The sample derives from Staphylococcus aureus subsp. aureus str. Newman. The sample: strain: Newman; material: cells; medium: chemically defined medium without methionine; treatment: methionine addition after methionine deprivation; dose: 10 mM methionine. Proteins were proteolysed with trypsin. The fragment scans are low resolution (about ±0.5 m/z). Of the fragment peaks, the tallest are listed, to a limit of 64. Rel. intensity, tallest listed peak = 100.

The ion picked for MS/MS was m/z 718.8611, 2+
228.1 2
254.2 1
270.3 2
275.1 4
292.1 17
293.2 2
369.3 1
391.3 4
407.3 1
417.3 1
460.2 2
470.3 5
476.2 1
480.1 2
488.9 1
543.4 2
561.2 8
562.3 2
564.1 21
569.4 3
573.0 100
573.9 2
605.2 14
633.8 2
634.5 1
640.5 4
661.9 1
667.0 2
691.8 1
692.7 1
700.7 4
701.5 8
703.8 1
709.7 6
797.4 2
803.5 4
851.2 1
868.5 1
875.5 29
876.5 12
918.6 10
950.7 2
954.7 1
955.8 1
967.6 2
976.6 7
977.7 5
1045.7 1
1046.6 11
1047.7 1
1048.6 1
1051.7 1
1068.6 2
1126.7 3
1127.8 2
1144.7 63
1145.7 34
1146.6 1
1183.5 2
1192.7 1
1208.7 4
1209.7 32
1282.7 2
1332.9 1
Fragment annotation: y3 +DVK(+8) = 369.3 | y4 +T = 470.3 | y5 +V = 569.4 | y6 +A = 640.5 | y7 +Y = 803.5 | y8 +D = 918.6 | y9 +Q = 1046.6 | y10 +Y = 1209.7 | y10^2+ = 605.2 | b2 +NI = 228.1 | b3 +Y = 391.3 | b6 +QDY = 797.4 | b8 +AV = 967.6 | b9 +T = 1068.6 | b11 +DV = 1282.7 | y9 isotope = 1047.7
Top hit: NIYQDYAVTDVK(+8)
Reliability: 99%
Chemical formula: C58[13C]6H97N13[15N]2O22
Theoretical neutral mass: 1435.7075 Da
Backbone bonds with an ion: 9 of 11
Protein match: Neutral metalloproteinase (aur, A0A0H3KFC0)
Species: Staphylococcus aureus
Observed mass: 1435.708 Da
Residues whose order the peaks leave open: N1-I2, D10-V11